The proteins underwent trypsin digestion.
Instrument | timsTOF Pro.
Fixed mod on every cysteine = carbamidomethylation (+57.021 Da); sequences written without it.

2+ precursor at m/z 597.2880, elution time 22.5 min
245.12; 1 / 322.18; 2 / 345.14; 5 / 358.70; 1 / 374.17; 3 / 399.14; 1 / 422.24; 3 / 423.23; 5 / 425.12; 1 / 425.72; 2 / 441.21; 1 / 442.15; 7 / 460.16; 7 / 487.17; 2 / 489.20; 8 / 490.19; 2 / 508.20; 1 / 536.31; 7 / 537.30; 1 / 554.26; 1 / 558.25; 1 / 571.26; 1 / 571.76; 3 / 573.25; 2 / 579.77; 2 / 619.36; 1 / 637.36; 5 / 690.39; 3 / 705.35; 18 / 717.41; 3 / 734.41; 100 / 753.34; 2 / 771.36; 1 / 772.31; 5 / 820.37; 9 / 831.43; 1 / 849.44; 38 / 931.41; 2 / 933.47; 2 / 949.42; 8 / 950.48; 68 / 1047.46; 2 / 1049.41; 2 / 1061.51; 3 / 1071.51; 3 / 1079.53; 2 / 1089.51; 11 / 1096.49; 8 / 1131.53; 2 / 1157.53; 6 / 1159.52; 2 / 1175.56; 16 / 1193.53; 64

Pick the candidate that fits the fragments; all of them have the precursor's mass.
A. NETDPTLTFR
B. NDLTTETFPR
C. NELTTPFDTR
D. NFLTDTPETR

A

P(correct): 99%
Peak identities: 322.18 = y2, 345.14 = b3, 358.70 = y6-H2O++, 423.23 = y3, 442.15 = b4-H2O, 460.16 = b4, 536.31 = y4, 619.36 = y5-H2O, 637.36 = y5, 734.41 = y6, 753.34 = b7-H2O, 831.43 = y7-H2O, 849.44 = y7, 933.47 = y8-NH3, 950.48 = y8, 1061.51 = y9-H2O, 1079.53 = y9